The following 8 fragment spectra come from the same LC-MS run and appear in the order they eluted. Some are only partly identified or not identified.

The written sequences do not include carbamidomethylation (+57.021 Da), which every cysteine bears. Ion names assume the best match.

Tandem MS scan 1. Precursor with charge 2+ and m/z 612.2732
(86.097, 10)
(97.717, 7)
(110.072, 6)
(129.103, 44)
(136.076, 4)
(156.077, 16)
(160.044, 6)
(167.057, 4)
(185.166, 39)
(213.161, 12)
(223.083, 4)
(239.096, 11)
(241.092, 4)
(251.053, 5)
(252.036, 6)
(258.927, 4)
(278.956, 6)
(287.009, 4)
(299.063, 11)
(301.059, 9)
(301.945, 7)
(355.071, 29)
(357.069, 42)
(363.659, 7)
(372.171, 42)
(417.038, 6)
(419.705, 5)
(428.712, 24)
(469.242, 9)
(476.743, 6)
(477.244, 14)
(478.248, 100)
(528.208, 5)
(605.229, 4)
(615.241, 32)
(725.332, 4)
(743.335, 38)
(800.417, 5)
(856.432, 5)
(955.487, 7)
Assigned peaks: no ion series assigned
Ranking: no reliable match

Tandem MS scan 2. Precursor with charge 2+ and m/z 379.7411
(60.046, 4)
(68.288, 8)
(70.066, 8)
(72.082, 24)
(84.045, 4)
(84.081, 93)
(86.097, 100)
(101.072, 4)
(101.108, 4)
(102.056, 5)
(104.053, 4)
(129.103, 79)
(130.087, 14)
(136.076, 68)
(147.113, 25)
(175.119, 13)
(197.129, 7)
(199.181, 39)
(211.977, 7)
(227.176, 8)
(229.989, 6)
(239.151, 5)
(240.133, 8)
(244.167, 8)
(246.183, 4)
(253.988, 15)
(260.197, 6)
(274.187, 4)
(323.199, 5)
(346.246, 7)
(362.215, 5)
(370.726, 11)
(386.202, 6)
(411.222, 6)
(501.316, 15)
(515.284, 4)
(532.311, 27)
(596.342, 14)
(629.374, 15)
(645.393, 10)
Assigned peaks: 86.097 = imm. L/I; 84.081 = imm. K-NH3; 129.103 = y1-H2O; 199.181 = a2; 532.311 = y5; 147.113 = y1; 130.087 = y1-NH3; 645.393 = y6; 227.176 = b2; 346.246 = y3; 386.202 = internal-ADKA; 323.199 = y6²⁺; 101.108 = imm. K; 515.284 = y5-NH3
Ranking:
* LLADKAK 0.60

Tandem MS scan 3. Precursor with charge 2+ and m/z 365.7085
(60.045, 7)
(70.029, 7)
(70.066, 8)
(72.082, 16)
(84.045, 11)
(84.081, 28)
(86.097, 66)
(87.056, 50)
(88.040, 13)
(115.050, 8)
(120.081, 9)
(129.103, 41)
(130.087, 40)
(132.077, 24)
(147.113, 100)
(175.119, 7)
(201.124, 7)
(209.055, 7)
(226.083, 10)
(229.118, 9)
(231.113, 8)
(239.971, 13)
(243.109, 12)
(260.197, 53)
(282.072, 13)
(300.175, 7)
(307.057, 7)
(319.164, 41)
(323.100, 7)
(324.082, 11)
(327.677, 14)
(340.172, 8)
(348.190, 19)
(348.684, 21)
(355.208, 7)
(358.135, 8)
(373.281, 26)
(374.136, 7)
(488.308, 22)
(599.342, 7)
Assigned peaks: no ion series assigned
Ranking: unidentified

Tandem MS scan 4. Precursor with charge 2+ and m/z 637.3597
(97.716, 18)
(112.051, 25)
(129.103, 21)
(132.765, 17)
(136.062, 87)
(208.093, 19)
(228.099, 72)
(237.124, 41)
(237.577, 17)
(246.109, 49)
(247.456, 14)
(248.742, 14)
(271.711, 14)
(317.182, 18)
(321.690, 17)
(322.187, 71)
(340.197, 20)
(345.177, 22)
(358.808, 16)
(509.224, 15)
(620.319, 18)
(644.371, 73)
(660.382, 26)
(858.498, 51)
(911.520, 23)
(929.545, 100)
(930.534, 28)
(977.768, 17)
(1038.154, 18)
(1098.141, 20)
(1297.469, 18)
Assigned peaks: 929.545 = y9; 644.371 = y6; 228.099 = b3-H2O; 858.498 = y8; 246.109 = b3; 911.520 = y9-H2O; 345.177 = b4; 129.103 = y1-H2O; 340.197 = internal-PNK; 317.182 = a4
Ranking:
* SSAVATLPNKGTK 0.90
Monoisotopic mass: 1272.7038 Da; Precursor mass error: +0.8 ppm; Backbone bonds with an ion: 4 of 12; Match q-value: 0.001

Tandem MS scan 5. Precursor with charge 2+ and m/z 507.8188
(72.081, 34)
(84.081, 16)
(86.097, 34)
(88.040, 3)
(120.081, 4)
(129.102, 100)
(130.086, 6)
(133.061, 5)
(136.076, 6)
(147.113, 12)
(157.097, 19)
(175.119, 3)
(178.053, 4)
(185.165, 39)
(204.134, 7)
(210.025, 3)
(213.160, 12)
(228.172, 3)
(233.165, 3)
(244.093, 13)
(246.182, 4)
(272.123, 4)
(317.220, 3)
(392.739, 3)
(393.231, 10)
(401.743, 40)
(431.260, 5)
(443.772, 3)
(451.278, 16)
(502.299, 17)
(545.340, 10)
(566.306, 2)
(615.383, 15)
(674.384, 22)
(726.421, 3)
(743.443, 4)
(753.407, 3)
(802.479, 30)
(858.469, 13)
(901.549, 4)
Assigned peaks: no ion series assigned
Ranking: unassigned
Part of the spectrum fits: GVDQLANAVK [z=2] - 147.113 = y1; 157.097 = b2; 246.182 = y2; 272.123 = b3; 317.220 = y3; 431.260 = y4; 502.299 = y5; 615.383 = y6; 743.443 = y7; 858.469 = y8

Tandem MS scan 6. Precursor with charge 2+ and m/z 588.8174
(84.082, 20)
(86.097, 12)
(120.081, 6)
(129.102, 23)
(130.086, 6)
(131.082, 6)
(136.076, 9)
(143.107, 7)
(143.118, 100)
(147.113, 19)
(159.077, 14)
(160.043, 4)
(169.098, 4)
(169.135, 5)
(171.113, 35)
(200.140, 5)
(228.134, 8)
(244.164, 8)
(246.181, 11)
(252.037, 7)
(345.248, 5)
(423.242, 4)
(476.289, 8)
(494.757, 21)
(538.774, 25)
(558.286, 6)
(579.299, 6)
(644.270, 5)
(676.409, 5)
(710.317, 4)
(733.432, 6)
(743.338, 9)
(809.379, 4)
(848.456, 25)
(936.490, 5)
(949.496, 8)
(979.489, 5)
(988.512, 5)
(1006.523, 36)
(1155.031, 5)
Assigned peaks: no ion series assigned
Ranking: no reliable match

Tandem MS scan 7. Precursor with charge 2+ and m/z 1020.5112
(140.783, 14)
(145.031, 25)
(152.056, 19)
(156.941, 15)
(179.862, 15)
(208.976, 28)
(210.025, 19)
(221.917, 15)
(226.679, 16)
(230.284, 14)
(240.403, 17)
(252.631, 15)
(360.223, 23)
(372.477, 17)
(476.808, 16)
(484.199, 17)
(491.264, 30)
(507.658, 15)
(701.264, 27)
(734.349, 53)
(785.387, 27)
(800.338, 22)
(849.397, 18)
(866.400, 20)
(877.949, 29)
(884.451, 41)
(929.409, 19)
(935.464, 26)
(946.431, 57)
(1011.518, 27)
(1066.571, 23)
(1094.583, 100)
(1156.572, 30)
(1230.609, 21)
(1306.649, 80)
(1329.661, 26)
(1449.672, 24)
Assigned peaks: no ion series assigned
Ranking: unidentified

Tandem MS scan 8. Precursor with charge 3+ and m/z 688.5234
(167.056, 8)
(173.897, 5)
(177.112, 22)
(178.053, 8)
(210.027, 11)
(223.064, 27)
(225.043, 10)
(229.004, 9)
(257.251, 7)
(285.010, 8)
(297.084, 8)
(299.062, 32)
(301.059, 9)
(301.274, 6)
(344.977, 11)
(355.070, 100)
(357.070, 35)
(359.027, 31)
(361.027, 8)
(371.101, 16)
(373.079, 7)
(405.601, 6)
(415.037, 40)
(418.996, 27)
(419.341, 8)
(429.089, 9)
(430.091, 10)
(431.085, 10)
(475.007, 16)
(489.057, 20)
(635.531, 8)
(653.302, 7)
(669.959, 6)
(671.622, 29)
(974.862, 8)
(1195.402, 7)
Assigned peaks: no ion series assigned
Ranking: no peptide assigned

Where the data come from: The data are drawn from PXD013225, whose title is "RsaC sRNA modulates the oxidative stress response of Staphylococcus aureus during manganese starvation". Sampled organism(s): Staphylococcus aureus. Proteins were digested with trypsin.